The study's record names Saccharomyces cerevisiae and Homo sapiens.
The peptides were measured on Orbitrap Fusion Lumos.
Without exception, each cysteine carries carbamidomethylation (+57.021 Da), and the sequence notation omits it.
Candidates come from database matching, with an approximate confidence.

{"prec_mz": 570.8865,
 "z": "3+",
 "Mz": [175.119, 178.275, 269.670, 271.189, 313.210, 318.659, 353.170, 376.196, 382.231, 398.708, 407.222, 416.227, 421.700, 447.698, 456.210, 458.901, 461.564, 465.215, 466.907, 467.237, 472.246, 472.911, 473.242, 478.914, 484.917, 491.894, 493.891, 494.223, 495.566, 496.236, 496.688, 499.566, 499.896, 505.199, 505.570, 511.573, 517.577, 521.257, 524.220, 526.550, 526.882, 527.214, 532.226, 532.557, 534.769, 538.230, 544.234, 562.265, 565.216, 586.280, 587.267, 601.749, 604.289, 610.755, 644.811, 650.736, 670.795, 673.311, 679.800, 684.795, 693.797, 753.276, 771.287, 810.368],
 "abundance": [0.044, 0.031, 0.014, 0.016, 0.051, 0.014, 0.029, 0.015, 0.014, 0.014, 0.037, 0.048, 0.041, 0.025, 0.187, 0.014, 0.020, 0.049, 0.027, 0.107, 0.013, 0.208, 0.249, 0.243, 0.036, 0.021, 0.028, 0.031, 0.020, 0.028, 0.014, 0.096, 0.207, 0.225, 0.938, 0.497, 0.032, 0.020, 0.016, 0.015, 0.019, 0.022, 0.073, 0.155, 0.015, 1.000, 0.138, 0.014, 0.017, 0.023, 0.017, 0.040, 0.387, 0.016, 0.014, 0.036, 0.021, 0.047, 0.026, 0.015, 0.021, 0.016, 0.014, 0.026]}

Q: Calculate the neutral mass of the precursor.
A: With 1.00728 as the proton mass, (m/z − 1.00728) × 3 = 1709.638 Da.

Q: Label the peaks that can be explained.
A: 175.119 y1 | 376.196 y3 | 604.289 y5 | 771.287 y6 | 313.210 b2 | 318.659 b4++ | 586.280 y5-H2O | 587.267 y5-NH3 | 673.311 y6-H3PO4 | 753.276 y6-H2O | 810.368 y7-H3PO4 | 650.736 y10-H3PO4++ | 382.231 b3-H3PO4 | 269.670 b4-H3PO4++ | 353.170 b5-H3PO4++ | 421.700 b6-H3PO4++ | 505.199 b7-H3PO4++ | 538.230 p-H3PO4+++ | 565.216 p-NH3+++

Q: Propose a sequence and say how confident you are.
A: RRS[Phospho]RS[Phospho]HS[Phospho]PMSNR (secure)

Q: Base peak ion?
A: The peak at m/z 538.230 belongs to p-H3PO4+++, i.e. the whole peptide after loss of phosphoric acid.

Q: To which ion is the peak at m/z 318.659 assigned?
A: That peak, m/z 318.659, is b4++: the first 4 residues (RRSR), charge 2+.

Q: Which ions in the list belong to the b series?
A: b2 and b4.

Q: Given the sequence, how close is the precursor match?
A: The calculated value is m/z 570.8863, and the resulting error is +0.3 ppm.